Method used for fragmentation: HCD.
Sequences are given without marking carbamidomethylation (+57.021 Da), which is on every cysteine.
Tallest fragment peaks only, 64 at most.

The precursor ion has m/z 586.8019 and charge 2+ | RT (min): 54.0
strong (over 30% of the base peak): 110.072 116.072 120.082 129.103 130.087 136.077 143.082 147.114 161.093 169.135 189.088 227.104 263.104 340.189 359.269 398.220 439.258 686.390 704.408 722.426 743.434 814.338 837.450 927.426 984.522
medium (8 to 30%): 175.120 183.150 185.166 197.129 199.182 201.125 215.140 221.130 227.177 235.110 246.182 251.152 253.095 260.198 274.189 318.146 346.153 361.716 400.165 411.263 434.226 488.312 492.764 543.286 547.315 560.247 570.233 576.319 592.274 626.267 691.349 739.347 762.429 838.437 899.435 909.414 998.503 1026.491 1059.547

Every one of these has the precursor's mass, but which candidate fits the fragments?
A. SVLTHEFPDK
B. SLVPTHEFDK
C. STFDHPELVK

Option C, STFDHPELVK. Tally of matched b and y ions: 3 for A, 4 for B and 14 for C.

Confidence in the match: 99%
Assigned peaks:
ion	m/z
y1	147.11
y2	246.18
y3	359.27
y4	488.31
y6	722.43
y6^2+	361.72
y7	837.45
y8	984.52
y8^2+	492.76
y9^2+	543.29
b2	189.09
b7	814.34
b8	927.43
b9	1026.49
y1-H2O	129.10
y1-NH3	130.09
y6-H2O	704.41
b3-H2O	318.15
b5-H2O	570.23
b8-H2O	909.41
a2	161.09
a8	899.44
a9	998.50
int. PE	227.10
int. FD-CO	235.11
int. DH	253.10
int. FD	263.10
int. PEL	340.19
int. FDH	400.17
int. PELV	439.26
imm. H	110.07
imm. F	120.08